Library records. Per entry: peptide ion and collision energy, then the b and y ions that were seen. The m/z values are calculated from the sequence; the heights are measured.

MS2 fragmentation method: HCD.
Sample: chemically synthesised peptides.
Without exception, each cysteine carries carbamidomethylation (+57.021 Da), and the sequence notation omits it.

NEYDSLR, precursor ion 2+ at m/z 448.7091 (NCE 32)
- 175.119 230 = y_1
- 244.093 120 = b_2
- 288.203 50 = y_2
- 375.235 659 = y_3
- 490.262 849 = y_4
- 653.325 999 = y_5
- 782.368 180 = y_6

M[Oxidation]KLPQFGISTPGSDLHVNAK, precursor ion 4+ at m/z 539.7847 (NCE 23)
- 147.113 24 = y_1
- 276.138 24 = b_2
- 307.670 82 = b_5++
- 332.193 24 = y_3
- 341.206 24 = y_6++
- 346.517 82 = y_10+++
- 381.204 82 = b_6++
- 389.222 59 = b_3
- 409.715 129 = b_7++
- 431.261 24 = y_4
- 446.905 24 = y_13+++
- 466.257 129 = b_8++
- 470.746 24 = y_9++
- 509.773 35 = b_9++
- 514.935 35 = y_15+++
- 519.272 999 = y_10++
- 568.320 24 = y_5
- 569.796 188 = y_11++
- 589.972 35 = y_17+++
- 613.312 423 = y_12++
- 614.333 212 = b_5
- 669.854 94 = y_13++
- 670.365 82 = y_19+++
- 680.850 24 = b_13++
- 698.365 212 = y_14++
- 761.401 59 = b_6
- 771.899 118 = y_15++
- 818.423 188 = b_7
- 931.507 35 = b_8
- 940.485 24 = y_9
- 1037.537 118 = y_10

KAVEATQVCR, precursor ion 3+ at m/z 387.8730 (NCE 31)
- 175.119 330 = y_1
- 200.139 60 = b_2
- 217.613 20 = y_3++
- 299.208 140 = b_3
- 300.671 20 = b_6++
- 335.150 589 = y_2
- 428.250 280 = b_4
- 434.218 999 = y_3
- 499.287 290 = b_5
- 562.277 500 = y_4
- 600.335 60 = b_6
- 663.324 60 = y_5
- 728.394 30 = b_7

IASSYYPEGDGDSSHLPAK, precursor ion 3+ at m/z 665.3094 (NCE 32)
- 147.113 130 = y_1
- 185.128 360 = b_2
- 218.150 50 = y_2
- 272.160 60 = b_3
- 283.176 10 = y_5++
- 315.203 500 = y_3
- 428.287 70 = y_4
- 456.233 30 = y_9++
- 522.256 20 = b_5
- 542.257 50 = y_11++
- 565.346 30 = y_5
- 606.778 50 = y_12++
- 652.378 20 = y_6
- 655.305 999 = y_13++
- 685.319 20 = b_6
- 736.836 300 = y_14++
- 739.410 90 = y_7
- 818.368 20 = y_15++
- 861.884 20 = y_16++
- 905.400 40 = y_17++
- 911.458 120 = y_9
- 940.919 20 = y_18++
- 1026.485 40 = y_10
- 1083.506 200 = y_11
- 1212.549 100 = y_12
- 1309.602 490 = y_13
- 1472.665 20 = y_14

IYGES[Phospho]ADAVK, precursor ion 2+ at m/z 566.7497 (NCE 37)
- 147.113 849 = y_1
- 246.181 450 = y_2
- 277.155 330 = b_2
- 317.218 999 = y_3
- 334.176 100 = b_3
- 432.245 480 = y_4
- 503.282 529 = y_5
- 510.208 110 = y_9++
- 670.281 160 = y_6
- 856.345 480 = y_8
- 1019.408 150 = y_9

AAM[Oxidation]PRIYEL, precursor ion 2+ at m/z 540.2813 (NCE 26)
- 132.102 250 = y_1
- 143.081 140 = b_2
- 261.145 50 = y_2
- 290.117 120 = b_3
- 328.681 10 = b_6++
- 410.213 50 = b_7++
- 424.208 30 = y_3
- 469.244 130 = y_7++
- 474.734 170 = b_8++
- 504.763 30 = y_8++
- 543.271 40 = b_5
- 656.355 120 = b_6
- 693.393 20 = y_5
- 790.446 999 = y_6
- 819.418 290 = b_7
- 937.481 200 = y_7
- 948.461 390 = b_8
- 1008.518 20 = y_8